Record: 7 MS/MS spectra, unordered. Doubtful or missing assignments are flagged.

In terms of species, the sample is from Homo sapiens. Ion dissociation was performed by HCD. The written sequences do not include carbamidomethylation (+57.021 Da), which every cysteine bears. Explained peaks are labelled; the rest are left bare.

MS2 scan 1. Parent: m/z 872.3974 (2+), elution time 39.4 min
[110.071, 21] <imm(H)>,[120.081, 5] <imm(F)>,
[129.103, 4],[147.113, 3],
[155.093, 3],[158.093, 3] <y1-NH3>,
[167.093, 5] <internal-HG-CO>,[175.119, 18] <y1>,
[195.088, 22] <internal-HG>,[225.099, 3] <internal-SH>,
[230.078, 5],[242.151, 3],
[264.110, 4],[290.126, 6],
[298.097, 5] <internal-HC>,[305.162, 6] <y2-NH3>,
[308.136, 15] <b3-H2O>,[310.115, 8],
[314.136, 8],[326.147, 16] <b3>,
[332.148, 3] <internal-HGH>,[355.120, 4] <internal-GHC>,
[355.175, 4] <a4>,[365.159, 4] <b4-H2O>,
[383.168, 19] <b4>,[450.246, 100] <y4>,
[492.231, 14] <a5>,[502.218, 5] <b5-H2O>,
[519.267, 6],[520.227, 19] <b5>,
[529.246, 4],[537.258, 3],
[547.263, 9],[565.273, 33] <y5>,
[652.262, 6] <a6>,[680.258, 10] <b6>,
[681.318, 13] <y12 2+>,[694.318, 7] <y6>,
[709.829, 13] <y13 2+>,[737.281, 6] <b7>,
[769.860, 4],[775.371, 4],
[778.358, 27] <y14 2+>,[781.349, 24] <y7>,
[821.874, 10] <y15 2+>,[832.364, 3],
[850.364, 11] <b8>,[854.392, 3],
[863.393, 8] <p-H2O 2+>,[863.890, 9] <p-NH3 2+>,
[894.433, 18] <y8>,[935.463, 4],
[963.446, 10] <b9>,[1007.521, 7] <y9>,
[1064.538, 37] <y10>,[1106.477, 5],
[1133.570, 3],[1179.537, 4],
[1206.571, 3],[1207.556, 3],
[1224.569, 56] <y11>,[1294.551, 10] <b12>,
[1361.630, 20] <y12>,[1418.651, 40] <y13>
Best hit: TSHGHCGLLSEN[+0.9840]GAFR
P(correct): 99%
Close rivals: none

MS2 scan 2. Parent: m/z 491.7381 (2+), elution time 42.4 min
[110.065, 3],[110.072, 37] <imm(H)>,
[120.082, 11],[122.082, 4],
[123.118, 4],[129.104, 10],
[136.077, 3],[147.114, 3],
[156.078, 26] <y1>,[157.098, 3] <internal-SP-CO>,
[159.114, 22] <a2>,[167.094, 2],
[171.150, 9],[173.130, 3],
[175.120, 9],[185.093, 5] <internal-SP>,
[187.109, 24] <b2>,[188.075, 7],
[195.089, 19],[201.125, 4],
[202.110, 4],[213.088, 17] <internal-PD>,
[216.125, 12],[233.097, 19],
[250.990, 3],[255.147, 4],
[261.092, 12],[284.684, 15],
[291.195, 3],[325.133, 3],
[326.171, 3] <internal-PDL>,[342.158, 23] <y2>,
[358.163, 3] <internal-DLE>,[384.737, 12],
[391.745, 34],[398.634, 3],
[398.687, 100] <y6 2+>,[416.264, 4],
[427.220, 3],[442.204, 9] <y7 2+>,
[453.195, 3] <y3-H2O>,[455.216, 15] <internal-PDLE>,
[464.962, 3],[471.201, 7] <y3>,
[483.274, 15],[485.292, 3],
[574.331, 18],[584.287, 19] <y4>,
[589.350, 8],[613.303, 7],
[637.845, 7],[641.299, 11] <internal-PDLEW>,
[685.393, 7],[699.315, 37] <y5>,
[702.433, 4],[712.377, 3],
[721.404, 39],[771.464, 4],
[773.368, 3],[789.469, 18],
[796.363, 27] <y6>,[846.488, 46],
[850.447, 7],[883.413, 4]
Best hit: VSPDLEWH
P(correct): 99%
Close rivals: none

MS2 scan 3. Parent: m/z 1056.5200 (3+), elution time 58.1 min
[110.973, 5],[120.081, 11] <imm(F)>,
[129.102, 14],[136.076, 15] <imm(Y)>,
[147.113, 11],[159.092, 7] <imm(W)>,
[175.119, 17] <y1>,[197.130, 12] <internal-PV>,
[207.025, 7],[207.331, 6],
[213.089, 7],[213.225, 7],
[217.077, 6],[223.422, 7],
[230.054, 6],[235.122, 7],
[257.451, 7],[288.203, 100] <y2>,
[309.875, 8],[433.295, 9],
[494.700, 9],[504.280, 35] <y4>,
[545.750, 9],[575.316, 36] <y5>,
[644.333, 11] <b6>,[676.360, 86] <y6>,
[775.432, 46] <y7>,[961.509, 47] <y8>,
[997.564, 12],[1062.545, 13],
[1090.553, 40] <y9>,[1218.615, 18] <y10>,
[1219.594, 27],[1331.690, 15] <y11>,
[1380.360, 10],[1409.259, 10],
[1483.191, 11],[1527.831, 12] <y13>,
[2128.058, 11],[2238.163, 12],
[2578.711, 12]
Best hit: STLEGRPSAYNFDNSPVLQEWVTATDIR via the M+1 peak
P(correct): 65%
Close rivals: STLEGRPSAYNFDN[+0.9840]SPVLQEWVTATDIR - 15%; STLEGRPSAYN[+0.9840]FDNSPVLQEWVTATDIR - 10%

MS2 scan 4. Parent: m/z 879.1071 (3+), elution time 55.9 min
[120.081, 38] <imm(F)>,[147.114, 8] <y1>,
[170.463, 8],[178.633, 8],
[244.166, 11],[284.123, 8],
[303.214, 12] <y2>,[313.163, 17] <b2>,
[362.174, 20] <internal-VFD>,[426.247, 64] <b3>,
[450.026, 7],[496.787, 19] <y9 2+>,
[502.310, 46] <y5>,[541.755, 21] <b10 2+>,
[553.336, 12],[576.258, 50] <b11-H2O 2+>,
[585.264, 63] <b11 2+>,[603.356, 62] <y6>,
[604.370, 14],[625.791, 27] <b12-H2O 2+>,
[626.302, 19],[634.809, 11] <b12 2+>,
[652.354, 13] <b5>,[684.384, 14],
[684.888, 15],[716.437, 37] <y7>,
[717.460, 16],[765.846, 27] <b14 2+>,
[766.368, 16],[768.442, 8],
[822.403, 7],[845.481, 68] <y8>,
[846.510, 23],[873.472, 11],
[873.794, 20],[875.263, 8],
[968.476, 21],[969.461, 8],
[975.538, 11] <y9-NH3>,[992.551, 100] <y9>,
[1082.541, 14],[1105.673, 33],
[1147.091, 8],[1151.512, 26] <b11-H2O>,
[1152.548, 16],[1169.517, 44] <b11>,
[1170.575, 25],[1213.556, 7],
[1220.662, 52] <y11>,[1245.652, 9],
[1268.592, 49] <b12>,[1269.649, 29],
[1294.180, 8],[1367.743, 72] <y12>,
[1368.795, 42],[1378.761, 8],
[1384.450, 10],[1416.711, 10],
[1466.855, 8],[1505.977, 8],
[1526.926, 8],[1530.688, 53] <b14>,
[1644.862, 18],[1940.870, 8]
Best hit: [+42.0106]-NRIPESGGDNSVFDIFELTGAARK
P(correct): 99%
Close rivals: none

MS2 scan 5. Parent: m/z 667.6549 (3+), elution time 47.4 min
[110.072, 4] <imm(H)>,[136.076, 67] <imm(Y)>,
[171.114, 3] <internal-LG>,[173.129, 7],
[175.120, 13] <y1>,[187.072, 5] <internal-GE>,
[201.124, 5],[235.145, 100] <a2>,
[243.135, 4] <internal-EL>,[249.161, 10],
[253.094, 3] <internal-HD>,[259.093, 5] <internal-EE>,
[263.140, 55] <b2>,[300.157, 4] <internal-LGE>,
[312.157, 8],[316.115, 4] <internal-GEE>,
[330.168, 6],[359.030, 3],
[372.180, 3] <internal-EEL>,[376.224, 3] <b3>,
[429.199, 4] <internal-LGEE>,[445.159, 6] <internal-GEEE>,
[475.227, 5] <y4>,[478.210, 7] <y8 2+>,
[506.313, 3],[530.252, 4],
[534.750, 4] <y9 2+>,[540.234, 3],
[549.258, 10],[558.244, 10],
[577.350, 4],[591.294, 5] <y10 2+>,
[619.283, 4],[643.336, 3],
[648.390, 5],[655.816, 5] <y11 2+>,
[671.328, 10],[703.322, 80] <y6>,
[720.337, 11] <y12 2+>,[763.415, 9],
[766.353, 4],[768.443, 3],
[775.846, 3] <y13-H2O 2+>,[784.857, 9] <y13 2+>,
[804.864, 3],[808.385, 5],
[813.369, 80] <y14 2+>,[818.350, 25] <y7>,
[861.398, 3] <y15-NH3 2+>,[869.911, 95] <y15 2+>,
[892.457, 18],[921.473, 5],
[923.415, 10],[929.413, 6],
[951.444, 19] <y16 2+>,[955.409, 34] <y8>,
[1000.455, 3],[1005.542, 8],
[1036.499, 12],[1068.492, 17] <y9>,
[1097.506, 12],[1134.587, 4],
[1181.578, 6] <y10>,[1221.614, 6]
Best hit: VYLGEEELLHDPMGQDR
P(correct): 99%
Close rivals: none

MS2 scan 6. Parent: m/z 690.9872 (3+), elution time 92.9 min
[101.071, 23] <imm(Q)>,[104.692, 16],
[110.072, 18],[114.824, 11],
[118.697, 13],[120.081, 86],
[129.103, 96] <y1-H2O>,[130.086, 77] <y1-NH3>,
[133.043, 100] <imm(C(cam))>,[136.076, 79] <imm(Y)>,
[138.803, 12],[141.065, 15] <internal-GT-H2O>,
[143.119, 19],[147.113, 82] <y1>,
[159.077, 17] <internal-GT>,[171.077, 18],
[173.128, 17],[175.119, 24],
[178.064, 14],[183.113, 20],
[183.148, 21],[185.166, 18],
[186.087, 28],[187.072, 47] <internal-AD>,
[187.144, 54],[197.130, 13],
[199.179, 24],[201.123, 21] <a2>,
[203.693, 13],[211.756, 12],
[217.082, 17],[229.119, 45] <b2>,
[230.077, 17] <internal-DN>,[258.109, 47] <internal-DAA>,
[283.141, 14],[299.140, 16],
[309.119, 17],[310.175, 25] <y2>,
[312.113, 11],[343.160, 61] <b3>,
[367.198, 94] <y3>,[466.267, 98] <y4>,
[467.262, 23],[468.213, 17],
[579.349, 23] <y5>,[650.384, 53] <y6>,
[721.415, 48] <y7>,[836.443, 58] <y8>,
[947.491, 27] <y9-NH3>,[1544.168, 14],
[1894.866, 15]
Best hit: IDNLM[+15.9949]ADGTCQDAAIVGYK
P(correct): 99%
Close rivals: none

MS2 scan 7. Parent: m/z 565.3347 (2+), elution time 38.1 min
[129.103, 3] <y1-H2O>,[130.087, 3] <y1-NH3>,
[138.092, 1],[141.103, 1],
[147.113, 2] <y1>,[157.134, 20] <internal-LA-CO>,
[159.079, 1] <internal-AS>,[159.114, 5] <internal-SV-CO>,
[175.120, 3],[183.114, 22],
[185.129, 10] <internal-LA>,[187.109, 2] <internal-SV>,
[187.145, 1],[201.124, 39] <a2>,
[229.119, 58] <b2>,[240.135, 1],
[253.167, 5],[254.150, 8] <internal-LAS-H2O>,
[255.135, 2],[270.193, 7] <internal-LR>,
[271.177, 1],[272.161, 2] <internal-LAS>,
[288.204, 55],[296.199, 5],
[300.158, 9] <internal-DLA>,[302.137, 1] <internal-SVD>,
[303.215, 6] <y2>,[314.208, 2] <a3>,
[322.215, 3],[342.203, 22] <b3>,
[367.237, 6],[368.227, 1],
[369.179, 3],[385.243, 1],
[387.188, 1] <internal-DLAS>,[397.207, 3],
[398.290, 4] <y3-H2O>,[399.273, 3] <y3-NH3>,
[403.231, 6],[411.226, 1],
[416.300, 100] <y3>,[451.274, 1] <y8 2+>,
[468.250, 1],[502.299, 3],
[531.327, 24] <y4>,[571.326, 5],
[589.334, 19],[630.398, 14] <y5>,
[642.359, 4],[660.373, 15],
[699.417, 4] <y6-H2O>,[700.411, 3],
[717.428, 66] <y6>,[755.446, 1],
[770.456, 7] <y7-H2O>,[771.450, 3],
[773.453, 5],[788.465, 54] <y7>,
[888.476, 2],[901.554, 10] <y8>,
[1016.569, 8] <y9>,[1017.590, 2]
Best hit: LDLASVDLRK
P(correct): 99%
Close rivals: none